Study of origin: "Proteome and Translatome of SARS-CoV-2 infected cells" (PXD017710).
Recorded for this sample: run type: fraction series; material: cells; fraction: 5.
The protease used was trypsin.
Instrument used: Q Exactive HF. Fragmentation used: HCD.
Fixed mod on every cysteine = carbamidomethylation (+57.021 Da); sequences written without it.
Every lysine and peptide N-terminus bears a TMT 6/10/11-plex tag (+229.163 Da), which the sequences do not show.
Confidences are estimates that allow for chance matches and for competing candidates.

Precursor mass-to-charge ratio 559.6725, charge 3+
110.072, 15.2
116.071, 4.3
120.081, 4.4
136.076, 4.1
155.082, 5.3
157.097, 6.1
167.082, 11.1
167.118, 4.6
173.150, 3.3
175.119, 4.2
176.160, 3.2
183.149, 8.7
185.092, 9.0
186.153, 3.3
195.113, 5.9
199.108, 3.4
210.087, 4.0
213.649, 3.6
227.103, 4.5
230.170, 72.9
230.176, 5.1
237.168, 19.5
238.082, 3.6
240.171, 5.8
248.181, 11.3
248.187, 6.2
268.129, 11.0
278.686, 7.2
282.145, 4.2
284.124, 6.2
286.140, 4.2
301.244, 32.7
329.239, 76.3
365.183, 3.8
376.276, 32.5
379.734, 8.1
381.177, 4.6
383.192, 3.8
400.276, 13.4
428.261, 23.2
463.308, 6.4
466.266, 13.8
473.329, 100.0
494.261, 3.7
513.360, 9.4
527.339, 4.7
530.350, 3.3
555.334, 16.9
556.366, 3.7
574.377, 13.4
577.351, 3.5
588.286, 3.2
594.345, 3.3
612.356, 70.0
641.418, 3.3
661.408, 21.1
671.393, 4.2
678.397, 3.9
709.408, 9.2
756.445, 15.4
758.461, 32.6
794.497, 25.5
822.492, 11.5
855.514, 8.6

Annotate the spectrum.
155.082	internal GP
157.097	internal PS-CO
167.082	internal PS-H2O
167.118	internal PP-CO
185.092	internal PS
195.113	internal PP
199.108	internal TP
227.103	internal PE
230.170	cleaved tag
237.168	y2 2+
268.129	internal PST-H2O
278.686	y3-H2O 2+
282.145	internal PPS
284.124	internal PEG
286.140	internal PST
301.244	a1
329.239	b1
376.276	y1
379.734	y5 2+
381.177	internal PEGP
383.192	internal PPST
428.261	y6 2+
473.329	y2
494.261	internal PEGPI
527.339	a3
555.334	b3
556.366	y3-H2O
574.377	y3
594.345	b4-H2O
612.356	b4
661.408	y4
709.408	b5
758.461	y5
794.497	a6
822.492	b6
855.514	y6

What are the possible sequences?
VPEGPIPPSTPK
Certainty: 0.99

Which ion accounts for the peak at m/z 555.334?
m/z 555.334: b3, the first 3 residues (VPE), charge 1+.

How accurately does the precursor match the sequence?
By calculation the m/z is 559.6711, which means an error of +2.5 ppm.